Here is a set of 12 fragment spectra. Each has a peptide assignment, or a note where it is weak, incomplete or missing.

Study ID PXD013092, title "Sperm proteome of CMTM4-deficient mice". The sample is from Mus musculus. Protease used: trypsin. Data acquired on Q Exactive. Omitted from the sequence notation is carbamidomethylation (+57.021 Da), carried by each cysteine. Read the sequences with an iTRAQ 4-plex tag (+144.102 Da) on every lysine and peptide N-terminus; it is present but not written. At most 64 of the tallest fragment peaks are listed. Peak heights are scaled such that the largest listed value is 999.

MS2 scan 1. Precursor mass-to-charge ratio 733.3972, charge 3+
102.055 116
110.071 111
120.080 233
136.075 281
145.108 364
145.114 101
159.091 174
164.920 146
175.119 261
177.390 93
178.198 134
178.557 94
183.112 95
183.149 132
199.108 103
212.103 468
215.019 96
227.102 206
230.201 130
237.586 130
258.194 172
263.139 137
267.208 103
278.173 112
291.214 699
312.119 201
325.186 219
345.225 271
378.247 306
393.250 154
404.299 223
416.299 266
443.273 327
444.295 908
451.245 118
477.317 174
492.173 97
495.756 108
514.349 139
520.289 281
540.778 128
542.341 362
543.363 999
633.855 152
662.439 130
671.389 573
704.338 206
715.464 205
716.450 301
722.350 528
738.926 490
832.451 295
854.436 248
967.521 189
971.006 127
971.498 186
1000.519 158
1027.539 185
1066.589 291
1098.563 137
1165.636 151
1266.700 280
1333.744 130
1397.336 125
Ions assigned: y1 +K = 291.21, y2 +S = 378.25, y3 +V = 477.32, y6 +PE(na)E = 854.44, y7 +L = 967.52, y8 +V = 1066.59, y10 +TV = 1266.70, y10^2 = 633.86, y12^2 +PI = 738.93, y16^2 = 971.01, b1 +L = 258.19, b3 +FD = 520.29, b5 +SD = 722.35, b5-H2O = 704.34, a1 = 230.20, immonium E = 102.06, immonium F = 120.08, cleaved tag = 145.11
Possible identities:
* LFDSDPITVVLPEEVSK with a sodium ion in place of a proton (+21.982 Da); the site is not settled (confidence 90%)
Source protein: Clusterin (Clu, Q06890)

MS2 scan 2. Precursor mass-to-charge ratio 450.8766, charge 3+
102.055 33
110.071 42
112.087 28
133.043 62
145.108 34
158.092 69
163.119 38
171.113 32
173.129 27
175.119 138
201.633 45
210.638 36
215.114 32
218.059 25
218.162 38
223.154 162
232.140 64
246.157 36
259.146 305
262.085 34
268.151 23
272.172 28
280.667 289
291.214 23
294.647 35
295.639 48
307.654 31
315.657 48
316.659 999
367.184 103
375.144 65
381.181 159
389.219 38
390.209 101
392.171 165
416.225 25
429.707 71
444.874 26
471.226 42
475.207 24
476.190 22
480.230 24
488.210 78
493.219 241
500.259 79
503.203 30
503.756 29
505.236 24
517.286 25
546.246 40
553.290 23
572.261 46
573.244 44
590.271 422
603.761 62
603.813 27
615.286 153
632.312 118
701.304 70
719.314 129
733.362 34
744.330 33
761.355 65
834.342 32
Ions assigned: y1 +R = 175.12, y2 +G = 232.14, y3 +C = 392.17, y4 +T = 493.22, y5 +P = 590.27, y5^2 = 295.64, y6 +E = 719.31, y7 +D = 834.34, b1 +T = 246.16, b2^2 +R = 201.63, b3 +D = 517.29, b3^2 = 259.15, b4 +D = 632.31, b4^2 = 316.66, b5 +E = 761.36, b5^2 = 381.18, b6^2 +P = 429.71, b7^2 +T = 480.23, y1-NH3 = 158.09, y2-NH3 = 215.11, y3-NH3 = 375.14, y4-H2O = 475.21, y4-NH3 = 476.19, y5-H2O = 572.26, y5-NH3 = 573.24, y6-H2O = 701.30, b3-NH3 = 500.26, b4-NH3 = 615.29, b4-H2O^2 = 307.65, b5-NH3 = 744.33, b7-H2O^2 = 471.23, a1 = 218.16, a5 = 733.36, parent-H2O^3 = 444.87, internal CG = 218.06, internal TC = 262.09, immonium E = 102.06, immonium R-NH3 = 112.09, immonium C(cam) = 133.04, cleaved tag = 145.11
Possible identities:
* TRDDEPTCGR (confidence 99%)
Mods: only the fixed ones
Elemental formula: C49[13C]3H87N18[15N]O21S
Mass error: -2.7 ppm
Source protein: Adipocyte plasma membrane-associated protein (Apmap, Q9D7N9)
Order taken from the database: none

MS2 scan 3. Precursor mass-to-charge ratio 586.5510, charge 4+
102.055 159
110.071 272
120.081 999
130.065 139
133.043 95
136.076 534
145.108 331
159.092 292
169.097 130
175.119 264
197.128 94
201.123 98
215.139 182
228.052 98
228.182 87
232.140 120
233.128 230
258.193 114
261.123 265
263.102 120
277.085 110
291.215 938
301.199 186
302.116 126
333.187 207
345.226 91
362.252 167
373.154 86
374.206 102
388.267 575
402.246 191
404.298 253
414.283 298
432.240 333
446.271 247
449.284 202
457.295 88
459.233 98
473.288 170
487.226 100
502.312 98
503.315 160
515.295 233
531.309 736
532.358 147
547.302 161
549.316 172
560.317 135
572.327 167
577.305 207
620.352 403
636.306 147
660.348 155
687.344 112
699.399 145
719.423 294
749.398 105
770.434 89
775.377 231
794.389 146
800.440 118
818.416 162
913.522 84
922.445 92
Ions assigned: y1 +K = 291.22, y2 +P = 388.27, y3 +N = 502.31, b2 +GV = 301.20, b3 +I = 414.28, immonium E = 102.06, immonium Y = 136.08, immonium W = 159.09, cleaved tag = 145.11, y3 isotope = 503.32
Possible identities:
* GVIWSEETLM(ox)EYLENPK selected as M+1 (confidence 25%)
* GVIW(ox)SEETLMEYLENPK selected as M+1 (confidence 10%)
* other (confidence 65%)

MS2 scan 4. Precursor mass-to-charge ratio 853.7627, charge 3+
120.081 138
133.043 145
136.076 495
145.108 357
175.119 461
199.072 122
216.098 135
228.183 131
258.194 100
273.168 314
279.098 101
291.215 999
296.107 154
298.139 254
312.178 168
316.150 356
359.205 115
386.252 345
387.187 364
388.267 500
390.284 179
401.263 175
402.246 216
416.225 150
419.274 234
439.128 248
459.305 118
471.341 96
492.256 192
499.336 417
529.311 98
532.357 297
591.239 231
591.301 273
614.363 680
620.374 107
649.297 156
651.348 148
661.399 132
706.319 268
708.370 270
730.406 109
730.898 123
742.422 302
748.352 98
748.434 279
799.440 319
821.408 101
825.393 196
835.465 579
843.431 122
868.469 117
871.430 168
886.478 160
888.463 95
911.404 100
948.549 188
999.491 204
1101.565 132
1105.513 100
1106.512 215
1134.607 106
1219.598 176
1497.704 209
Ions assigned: y1 +K = 291.22, y2 +Q = 419.27, y3 +L = 532.36, y4 +E = 661.40, y5 +S = 748.43, y6 +S = 835.47, y7 +L = 948.55, y9 +DA = 1134.61, b1 +Q = 273.17, b2 +L = 386.25, b3 +L = 499.34, b4 +D = 614.36, b5 +Q = 742.42, b6 +G = 799.44, b7 +S = 886.48, b9 +SQ = 1101.57, y2-H2O = 401.26, y2-NH3 = 402.25, b7-H2O = 868.47, a3 = 471.34, internal SQ = 216.10, internal YD = 279.10, internal DALS = 387.19, internal CYD = 439.13, immonium C(cam) = 133.04, immonium Y = 136.08, cleaved tag = 145.11
Possible identities:
* QLLDQGSSQCYDALSSELQK selected as M+1 (confidence 99%)
Mods: only the fixed ones
Elemental formula: C102[13C]6H176N28[15N]2O39S
Source protein: Dihydroxyacetone phosphate acyltransferase (Gnpat, P98192)
Order taken from the database: S8-Q9, C10-Y11, D12-A13

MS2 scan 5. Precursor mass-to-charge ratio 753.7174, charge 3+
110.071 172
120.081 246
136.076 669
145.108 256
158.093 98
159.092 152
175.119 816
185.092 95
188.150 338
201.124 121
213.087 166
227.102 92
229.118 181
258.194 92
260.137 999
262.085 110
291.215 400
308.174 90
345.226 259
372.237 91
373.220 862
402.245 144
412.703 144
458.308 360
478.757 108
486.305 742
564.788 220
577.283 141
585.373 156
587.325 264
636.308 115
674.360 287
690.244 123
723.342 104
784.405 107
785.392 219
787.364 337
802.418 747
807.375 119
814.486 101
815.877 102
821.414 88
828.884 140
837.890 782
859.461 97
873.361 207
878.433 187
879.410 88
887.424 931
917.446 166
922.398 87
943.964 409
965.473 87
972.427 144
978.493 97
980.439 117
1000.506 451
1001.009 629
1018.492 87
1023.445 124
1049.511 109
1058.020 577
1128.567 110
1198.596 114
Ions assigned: y1 +R = 175.12, y3 +GL = 345.23, y4 +G = 402.25, y7 +GGA = 587.33, y8 +S = 674.36, y9 +Q = 802.42, y10 +D = 917.45, y11 +T = 1018.49, y14^2 +YE(na)I = 723.34, y16^2 +GA = 787.36, y17^2 +T = 837.89, y18^2 +V = 887.42, y19^2 +L = 943.96, y20^2 +L = 1000.51, b1 +D = 260.14, b2 +L = 373.22, b3 +L = 486.31, b4 +V = 585.37, b7 +TGA = 814.49, b9 +YE(na) = 1128.57, y1-NH3 = 158.09, y9-H2O = 784.41, y9-NH3 = 785.39, y17-H2O^2 = 828.88, a3 = 458.31, internal VT = 201.12, immonium Y = 136.08, cleaved tag = 145.11, y20^2 isotope = 1001.01
Possible identities:
* DLLVTGAYEITDQSGGAGGLR and a sodium ion in place of a proton (+21.982 Da), position not fixed by the fragments (confidence 90%)

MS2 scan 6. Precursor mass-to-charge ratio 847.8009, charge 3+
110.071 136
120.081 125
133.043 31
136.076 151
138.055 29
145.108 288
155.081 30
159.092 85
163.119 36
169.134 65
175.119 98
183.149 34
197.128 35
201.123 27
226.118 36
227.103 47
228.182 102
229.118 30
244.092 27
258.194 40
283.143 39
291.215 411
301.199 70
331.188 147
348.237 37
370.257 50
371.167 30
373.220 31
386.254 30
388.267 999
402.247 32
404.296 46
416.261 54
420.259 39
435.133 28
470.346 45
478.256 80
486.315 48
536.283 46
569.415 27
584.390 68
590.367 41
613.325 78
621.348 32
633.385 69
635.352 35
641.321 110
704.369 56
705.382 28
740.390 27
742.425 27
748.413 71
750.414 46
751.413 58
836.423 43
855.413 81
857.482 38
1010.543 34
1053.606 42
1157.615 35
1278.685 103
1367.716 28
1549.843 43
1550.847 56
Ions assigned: y1 +K = 291.22, y2 +P = 388.27, y4 +PV = 584.39, y7 +GSE = 857.48, y9 +PV = 1053.61, b1 +W = 331.19, b2 +F = 478.26, b3 +Y = 641.32, b4 +V = 740.39, b5 +D = 855.41, y2-H2O = 370.26, a3 = 613.33, internal PV-CO = 169.13, internal PV = 197.13, internal EP = 227.10, internal GGVK = 486.32, immonium F = 120.08, immonium Y = 136.08, immonium W = 159.09, cleaved tag = 145.11
Possible identities:
* WFYVDFGGVKPVGSEPVPK selected as M+1 (confidence 99%)
Mods: only the fixed ones
Elemental formula: C115[13C]9H182N25[15N]3O29
Source protein: Electrogenic aspartate/glutamate antiporter SLC25A13, mitochondrial (Slc25a13, Q9QXX4)
Order taken from the database: F6-K10, P11-V12, G13-E15, P16-V17

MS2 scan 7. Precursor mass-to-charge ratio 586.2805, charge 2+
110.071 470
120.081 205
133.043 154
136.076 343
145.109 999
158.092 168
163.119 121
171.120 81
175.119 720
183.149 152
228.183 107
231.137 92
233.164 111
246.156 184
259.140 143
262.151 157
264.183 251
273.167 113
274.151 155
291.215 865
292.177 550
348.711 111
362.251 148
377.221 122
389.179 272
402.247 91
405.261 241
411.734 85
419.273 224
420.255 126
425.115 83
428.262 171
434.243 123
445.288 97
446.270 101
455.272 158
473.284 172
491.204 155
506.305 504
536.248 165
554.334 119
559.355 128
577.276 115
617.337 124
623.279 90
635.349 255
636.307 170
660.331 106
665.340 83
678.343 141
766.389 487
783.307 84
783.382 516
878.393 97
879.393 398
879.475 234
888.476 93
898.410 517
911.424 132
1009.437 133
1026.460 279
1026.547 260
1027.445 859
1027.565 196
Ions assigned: y1 +R = 175.12, y5 = 636.31, y6 +F = 783.38, y7 +N(deam) = 898.41, b1 +E = 274.15, b2 +N(deam) = 389.18, b3 +F = 536.25, b4 +S = 623.28, b5 +C = 783.31, y1-NH3 = 158.09, y2-NH3 = 259.14, a1 = 246.16, parent-H2O^2 = 577.28, immonium F = 120.08, immonium C(cam) = 133.04, cleaved tag = 145.11
Possible identities:
* EN(deam)FSCLTR (confidence 99%)
Mods: deamidation on N2
Elemental formula: C46[13C]3H78N13[15N]O17S
Mass error: +0.3 ppm
Source protein: Malate dehydrogenase, cytoplasmic (Mdh1, P14152)
Order taken from the database: L6-T7

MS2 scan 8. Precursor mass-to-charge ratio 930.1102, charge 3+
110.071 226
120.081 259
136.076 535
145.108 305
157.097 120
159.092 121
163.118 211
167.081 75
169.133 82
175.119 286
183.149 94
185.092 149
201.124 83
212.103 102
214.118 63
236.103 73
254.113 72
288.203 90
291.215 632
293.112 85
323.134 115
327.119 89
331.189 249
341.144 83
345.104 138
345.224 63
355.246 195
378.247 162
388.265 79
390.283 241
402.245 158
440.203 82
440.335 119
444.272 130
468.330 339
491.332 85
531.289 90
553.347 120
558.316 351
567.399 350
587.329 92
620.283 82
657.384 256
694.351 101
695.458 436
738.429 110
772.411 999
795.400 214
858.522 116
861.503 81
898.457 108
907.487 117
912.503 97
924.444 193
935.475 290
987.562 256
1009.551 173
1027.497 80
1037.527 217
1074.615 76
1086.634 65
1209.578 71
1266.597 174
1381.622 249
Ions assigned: y1 +R = 175.12, y2 +I = 288.20, y3 +N = 402.25, y4 +E = 531.29, y5 +Y = 694.35, y6 +T = 795.40, y7 +E = 924.44, y8 +I = 1037.53, y10 +GD = 1209.58, y11 +G = 1266.60, y12 +N(deam) = 1381.62, b1 +W = 331.19, b2 +I = 444.27, b3 +N = 558.32, b4 +V = 657.38, b5 +D = 772.41, b6 +Y = 935.48, internal PS-CO = 157.10, internal PS-H2O = 167.08, internal PS = 185.09, internal SI = 201.12, internal NV = 214.12, internal YE = 293.11, internal N(deam)GGD = 345.10, immonium Y = 136.08, immonium W = 159.09, cleaved tag = 145.11
Possible identities:
* WINVDYPSSSIN(deam)GGDIETYENIR selected as M+1 (confidence 90%)
Mods: deamidation on N12
Elemental formula: C120[13C]3H183N30[15N]O43
Source protein: Mucin-2 (Muc5b, E9Q5I3)
Order taken from the database: P7-I11, G14-D15

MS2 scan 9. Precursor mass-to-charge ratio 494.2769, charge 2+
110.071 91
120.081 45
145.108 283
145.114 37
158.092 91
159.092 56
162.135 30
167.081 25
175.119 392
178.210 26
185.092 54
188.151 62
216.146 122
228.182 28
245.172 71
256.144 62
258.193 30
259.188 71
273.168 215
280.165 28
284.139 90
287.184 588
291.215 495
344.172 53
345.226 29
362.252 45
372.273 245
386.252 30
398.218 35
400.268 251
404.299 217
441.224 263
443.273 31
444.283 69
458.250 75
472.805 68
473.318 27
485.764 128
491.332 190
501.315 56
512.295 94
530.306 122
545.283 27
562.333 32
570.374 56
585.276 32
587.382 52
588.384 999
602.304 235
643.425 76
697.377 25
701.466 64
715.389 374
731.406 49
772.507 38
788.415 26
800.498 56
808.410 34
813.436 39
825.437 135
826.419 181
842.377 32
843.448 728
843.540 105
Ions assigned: y1 +R = 175.12, y3 +PW = 458.25, y4 +S = 545.28, y5 +G = 602.30, y6 +L = 715.39, b1 +Q = 273.17, b2 +L = 386.25, b3 +G = 443.27, b4 +S = 530.31, b6 +PW = 813.44, y1-NH3 = 158.09, y2-NH3 = 344.17, y3-NH3 = 441.22, y5-NH3 = 585.28, y6-H2O = 697.38, b4-H2O = 512.30, a1 = 245.17, parent-NH3^2 = 485.76, immonium W = 159.09, cleaved tag = 145.11
Possible identities:
* QLGSPWR (confidence 50%)
* QIGSPWR (confidence 50%)

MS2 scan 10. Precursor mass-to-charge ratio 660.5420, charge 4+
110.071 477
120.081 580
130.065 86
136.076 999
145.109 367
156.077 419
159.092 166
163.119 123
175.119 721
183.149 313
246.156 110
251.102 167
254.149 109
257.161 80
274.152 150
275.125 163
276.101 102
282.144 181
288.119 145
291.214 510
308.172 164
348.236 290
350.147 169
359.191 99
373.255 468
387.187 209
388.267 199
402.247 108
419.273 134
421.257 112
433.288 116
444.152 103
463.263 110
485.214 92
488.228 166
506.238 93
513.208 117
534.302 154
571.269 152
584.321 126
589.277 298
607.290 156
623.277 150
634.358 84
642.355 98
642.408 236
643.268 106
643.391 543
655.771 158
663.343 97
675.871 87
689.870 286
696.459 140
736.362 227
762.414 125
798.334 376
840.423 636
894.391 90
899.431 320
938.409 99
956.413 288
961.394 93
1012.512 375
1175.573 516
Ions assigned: y1 +H = 156.08, y6 = 798.33, y7 +Y = 961.39, y10^2 +PDH = 655.77, b1 +E = 274.15, b3 +MT = 506.24, b4 +T = 607.29, b7 +FSD = 956.41, y2-H2O = 275.13, b2-H2O = 387.19, b3-H2O = 488.23, b4-H2O = 589.28, b7-H2O = 938.41, a1 = 246.16, internal PDH = 350.15, internal PDHY = 513.21, internal PNYMH = 643.27, immonium H = 110.07, immonium F = 120.08, immonium Y = 136.08, cleaved tag = 145.11
Possible identities:
* EMTTFSDYPIPDHYPNYMHH (confidence 90%)
Mods: only the fixed ones
Elemental formula: C117[13C]3H163N28[15N]O35S2
Mass error: +0.4 ppm
Source protein: Flavin-containing monooxygenase (Gm4846, B2RWH8)
Peptide ends: one end was not made by the enzyme
Order taken from the database: M2-T3, F5-D7, Y8-I10, P11-H13, P15-H19

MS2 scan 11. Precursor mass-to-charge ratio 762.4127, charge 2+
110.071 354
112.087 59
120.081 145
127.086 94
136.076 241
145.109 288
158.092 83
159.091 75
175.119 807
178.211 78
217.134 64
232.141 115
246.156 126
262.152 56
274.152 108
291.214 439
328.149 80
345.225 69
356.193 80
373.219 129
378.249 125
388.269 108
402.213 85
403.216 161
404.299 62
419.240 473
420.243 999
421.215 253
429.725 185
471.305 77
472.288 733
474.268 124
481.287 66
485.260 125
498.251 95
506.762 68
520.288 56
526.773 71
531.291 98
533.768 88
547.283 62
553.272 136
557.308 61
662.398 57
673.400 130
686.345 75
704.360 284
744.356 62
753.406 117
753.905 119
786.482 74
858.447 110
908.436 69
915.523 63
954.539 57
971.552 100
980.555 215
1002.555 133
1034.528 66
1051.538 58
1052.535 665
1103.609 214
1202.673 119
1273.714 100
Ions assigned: y1 +R = 175.12, y3 +PT = 373.22, y4 +V = 472.29, b1 +S = 232.14, b2 +L = 345.23, b4 +AD = 531.29, b8 = 915.52, b9 +D(na) = 1052.54, y1-NH3 = 158.09, y3-NH3 = 356.19, b9-H2O = 1034.53, a3 = 388.27, parent-H2O^2 = 753.41, parent-NH3^2 = 753.91, immonium R-NH3 = 112.09, cleaved tag = 145.11
Possible identities:
* SLADLTAVDVPTR and a sodium ion in place of a proton (+21.982 Da), position not fixed by the fragments (confidence 90%)
Source protein: NADH dehydrogenase [ubiquinone] iron-sulfur protein 3, mitochondrial (Ndufs3, Q9DCT2)

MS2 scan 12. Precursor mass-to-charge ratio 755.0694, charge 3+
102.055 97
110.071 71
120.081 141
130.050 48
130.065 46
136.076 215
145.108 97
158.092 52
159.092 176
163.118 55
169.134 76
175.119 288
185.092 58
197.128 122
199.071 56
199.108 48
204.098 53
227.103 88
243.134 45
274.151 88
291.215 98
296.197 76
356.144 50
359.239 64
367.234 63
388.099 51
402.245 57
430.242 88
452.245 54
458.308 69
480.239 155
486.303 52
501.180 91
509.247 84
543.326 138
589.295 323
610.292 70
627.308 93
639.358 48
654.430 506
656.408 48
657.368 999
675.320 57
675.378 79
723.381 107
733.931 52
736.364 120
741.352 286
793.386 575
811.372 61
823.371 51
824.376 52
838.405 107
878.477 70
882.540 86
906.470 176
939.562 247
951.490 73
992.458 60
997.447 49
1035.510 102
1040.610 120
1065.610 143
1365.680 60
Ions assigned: y1 +R = 175.12, y3 +AI = 359.24, y4 +V = 458.31, y6 +PV = 654.43, y8 +EV = 882.54, y9 +G = 939.56, y10 +T = 1040.61, b1 +E = 274.15, b4 +LSD = 589.30, b5 +F = 736.36, b6 +G = 793.39, b7 +L = 906.47, b8 +E = 1035.51, y1-NH3 = 158.09, a7 = 878.48, internal VPV = 296.20, internal PVVA = 367.23, immonium E = 102.06, immonium F = 120.08, cleaved tag = 145.11
Possible identities:
* ELSDFGLESTTGEVPVVAIR (confidence 99%)
Mods: only the fixed ones
Elemental formula: C97[13C]3H163N24[15N]O34
Mass error: -0.1 ppm
Source protein: Protein disulfide-isomerase A3 (Pdia3, P27773)
Peptide ends: one end was not made by the enzyme
Order taken from the database: L2-D4, S9-T10, E13-V14, P15-V16, A18-I19